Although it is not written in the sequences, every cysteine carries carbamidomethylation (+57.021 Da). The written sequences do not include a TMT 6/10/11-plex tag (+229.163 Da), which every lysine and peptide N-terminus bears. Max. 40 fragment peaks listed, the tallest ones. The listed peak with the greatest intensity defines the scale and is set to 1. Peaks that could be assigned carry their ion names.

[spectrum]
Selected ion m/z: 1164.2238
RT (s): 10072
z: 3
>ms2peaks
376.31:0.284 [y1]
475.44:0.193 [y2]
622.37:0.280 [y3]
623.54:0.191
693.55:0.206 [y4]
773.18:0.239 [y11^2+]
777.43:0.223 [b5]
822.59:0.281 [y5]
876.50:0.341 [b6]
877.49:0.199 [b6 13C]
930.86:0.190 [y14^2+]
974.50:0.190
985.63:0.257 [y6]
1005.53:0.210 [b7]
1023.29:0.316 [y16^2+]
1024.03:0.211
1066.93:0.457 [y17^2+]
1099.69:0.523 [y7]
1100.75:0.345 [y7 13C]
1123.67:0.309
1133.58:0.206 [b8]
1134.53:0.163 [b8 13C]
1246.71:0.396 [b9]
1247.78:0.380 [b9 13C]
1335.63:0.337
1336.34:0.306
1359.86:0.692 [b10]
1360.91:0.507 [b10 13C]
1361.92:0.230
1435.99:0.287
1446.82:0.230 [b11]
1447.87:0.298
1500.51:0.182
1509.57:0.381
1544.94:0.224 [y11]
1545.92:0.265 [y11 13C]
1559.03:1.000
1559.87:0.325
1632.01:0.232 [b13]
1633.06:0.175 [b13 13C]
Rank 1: MSEAEVEQLLSGQEDAN[Deamidated]GCINYEAFVK, leaning; MSEAEVEQLLSGQEDANGCIN[Deamidated]YEAFVK, doubtful
Localization is not certain.

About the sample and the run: Material from Mus musculus was analysed. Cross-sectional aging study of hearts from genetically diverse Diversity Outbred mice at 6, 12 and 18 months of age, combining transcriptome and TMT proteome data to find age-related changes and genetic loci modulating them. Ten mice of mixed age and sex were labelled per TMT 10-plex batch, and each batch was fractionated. Conditions of this sample: strain: Diversity Outbred; material: heart; mixed in run: 10 mice of ages 6, 12 and 18 months, both sexes. Proteolytic enzyme: trypsin. Recorded with CID fragmentation (instrument: Orbitrap Fusion). Fragment masses are of low resolution, good to about 0.5 m/z.